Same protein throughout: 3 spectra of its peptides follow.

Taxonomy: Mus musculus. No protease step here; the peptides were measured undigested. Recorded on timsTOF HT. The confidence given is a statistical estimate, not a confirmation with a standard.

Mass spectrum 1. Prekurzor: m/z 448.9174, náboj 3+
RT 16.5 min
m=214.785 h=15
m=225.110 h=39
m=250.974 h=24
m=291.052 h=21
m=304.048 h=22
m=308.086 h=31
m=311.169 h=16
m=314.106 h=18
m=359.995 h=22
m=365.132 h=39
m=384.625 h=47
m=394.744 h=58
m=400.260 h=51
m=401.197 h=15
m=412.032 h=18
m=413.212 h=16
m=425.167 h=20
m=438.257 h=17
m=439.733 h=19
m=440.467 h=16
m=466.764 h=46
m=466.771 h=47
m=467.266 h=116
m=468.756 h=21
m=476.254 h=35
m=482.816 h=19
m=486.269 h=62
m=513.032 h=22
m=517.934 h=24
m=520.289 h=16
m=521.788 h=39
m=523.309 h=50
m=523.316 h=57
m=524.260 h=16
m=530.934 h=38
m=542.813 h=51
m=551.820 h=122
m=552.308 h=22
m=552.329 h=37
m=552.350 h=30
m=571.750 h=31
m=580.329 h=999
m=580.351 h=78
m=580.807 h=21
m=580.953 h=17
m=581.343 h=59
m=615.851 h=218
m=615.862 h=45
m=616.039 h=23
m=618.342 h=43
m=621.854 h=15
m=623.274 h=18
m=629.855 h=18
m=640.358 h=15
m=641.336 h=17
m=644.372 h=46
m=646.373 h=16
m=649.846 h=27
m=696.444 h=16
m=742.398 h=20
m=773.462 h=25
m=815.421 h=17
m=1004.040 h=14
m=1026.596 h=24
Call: GGAGGLGSLRSSRLG
Certainty: 99%
Annotation: y7++ at 394.744; b6+ at 413.212; y8++ at 438.257; y9++ at 466.764; y10++ at 523.309; y11-H2O++ at 542.813; y11++ at 551.820; y12++ at 580.329; y13++ at 615.851; y14++ at 644.372

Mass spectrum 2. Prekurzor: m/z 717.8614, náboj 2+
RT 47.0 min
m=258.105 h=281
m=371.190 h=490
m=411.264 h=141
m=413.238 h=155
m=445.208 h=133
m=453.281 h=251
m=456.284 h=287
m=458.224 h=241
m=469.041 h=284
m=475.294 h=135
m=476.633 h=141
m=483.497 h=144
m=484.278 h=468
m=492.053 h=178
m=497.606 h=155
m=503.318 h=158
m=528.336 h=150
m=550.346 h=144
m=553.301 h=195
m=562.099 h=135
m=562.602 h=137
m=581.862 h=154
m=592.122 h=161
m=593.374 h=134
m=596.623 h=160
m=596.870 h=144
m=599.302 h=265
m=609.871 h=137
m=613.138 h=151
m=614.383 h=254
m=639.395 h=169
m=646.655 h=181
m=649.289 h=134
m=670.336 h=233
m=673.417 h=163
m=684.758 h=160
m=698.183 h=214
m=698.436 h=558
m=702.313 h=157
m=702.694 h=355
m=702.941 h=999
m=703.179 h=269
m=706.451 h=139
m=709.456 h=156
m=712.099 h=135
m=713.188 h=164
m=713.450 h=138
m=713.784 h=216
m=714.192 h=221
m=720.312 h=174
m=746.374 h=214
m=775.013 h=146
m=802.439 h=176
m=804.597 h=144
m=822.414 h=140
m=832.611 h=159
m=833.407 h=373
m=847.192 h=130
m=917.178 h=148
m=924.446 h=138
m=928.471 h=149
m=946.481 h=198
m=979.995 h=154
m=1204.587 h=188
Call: AGELLDFSLADAVN
Certainty: 99%
Annotation: b3+ at 258.105; b4+ at 371.190; b5+ at 484.278; b6+ at 599.302; b7+ at 746.374; b8+ at 833.407; b9-H2O+ at 928.471; b9+ at 946.481

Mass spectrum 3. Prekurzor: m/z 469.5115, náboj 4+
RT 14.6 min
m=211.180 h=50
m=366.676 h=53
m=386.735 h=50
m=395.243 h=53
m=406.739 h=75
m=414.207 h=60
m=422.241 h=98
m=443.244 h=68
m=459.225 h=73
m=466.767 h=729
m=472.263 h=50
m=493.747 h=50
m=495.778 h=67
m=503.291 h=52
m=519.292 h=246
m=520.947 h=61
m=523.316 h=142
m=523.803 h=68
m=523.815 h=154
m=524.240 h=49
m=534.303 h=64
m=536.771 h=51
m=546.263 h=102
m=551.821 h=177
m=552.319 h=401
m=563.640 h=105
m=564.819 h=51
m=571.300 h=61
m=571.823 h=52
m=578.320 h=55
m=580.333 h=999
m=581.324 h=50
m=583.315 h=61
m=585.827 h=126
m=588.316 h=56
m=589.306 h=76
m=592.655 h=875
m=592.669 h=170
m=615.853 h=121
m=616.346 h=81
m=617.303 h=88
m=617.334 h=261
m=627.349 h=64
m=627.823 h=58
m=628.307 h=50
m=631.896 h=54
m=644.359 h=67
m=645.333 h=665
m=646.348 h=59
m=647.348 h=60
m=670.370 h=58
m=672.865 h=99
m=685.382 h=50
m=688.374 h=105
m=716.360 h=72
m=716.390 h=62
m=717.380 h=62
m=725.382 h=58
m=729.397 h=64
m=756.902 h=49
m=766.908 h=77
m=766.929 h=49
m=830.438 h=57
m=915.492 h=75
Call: VSRTSGGAGGLGSLRSSRLG
Certainty: 99%
Annotation: y9++ at 466.767; y5+ at 519.292; y10++ at 523.316; y10++ M+1 at 523.815; y11++ at 551.821; y18+++ at 563.640; y12-NH3++ at 571.823; y12++ at 580.333; b6+ at 588.316; y19+++ at 592.655; y13++ at 615.853; a7+ at 617.334; b7-NH3+ at 628.307; y14++ at 644.359; b7+ at 645.333; b15-NH3++ at 670.370; y15++ at 672.865; a8+ at 688.374; b8+ at 716.360; y16++ at 716.390; b17-H2O++ at 756.902; y17++ at 766.908; y9-NH3+ at 915.492

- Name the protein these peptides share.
  Desmin (Des, P31001).

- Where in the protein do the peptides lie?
  VSRTSGGAGGLGSLRSSRLG (56-75), GGAGGLGSLRSSRLG (61-75), AGELLDFSLADAVN (84-97).

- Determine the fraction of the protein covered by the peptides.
  That is 34 of 469 residues, so 7%.